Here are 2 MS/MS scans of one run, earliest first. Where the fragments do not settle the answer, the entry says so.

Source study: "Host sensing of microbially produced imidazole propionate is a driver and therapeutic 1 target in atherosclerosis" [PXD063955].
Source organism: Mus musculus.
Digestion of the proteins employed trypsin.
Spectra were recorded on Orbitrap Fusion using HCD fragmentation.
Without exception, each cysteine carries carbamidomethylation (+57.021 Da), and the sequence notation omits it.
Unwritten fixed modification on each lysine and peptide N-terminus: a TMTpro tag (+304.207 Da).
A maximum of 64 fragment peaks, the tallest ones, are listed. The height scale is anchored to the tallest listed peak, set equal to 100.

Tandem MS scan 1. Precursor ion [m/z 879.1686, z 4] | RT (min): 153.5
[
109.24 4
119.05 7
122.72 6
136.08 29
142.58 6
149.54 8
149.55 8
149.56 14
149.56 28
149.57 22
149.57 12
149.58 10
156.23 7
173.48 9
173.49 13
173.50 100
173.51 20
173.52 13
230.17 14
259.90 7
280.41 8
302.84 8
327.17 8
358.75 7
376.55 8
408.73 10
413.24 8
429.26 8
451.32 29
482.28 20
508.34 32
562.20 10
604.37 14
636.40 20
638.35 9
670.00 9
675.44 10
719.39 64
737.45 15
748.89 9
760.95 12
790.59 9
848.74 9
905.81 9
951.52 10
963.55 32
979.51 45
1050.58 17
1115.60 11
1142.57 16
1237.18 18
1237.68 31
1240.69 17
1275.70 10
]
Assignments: y1 (451.32); y2 (508.34); y3 (636.40); y4 (737.45); y6 (963.55); y6^2 (482.28); y7 (1050.58); y10 (1275.70); y10^2 (638.35); b3 (604.37); b4 (719.39); b6 (979.51); b7 (1142.57); a6 (951.52); Imm-Y (136.08)
Leading candidate: LGEDPYYTEN[Deamidated]GGGQGYSSGPGASPETQGK isolated at M+1
Confidence: fairly high
Molecular formula: C139[13C]14H228N34[15N]4O56 | Residues the ladder does not order: L1-E3, P5-Y6, T8-G19, P20-A22, P24-E25

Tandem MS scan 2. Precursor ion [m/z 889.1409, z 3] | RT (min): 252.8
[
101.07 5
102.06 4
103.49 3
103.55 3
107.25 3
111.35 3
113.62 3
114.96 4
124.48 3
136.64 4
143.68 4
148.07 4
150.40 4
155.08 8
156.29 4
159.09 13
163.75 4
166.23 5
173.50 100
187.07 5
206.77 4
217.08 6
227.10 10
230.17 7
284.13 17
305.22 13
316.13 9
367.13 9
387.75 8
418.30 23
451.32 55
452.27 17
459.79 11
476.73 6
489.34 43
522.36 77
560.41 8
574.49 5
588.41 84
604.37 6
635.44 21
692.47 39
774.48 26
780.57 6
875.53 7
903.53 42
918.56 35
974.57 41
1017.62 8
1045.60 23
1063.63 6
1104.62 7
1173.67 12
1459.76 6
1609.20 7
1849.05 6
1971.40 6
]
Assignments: y1 (451.32); y2 (522.36); y3 (635.44); y4 (692.47); y6 (918.56); y6^2 (459.79); y8 (1104.62); b1 (418.30); b2 (489.34); b3 (588.41); b4 (774.48); b5 (903.53); b6 (974.57); b7 (1045.60); b8 (1173.67); a3 (560.41); a5 (875.53); GP internal (155.08); EG internal (187.07); TD internal (217.08); PE internal (227.10); EGP internal (284.13); WE internal (316.13); Imm-Q (101.07); Imm-E (102.06); Imm-W (159.09); cleaved tag (305.22)
Leading candidate: LAVWEAAQN[Deamidated]GTDEGPEGLAK
Confidence: medium
Other possibilities: LAVWEAAQNGTDEGPEGLAK isolated at M+1, very low
Either deamidation, or the instrument picked a heavier isotope.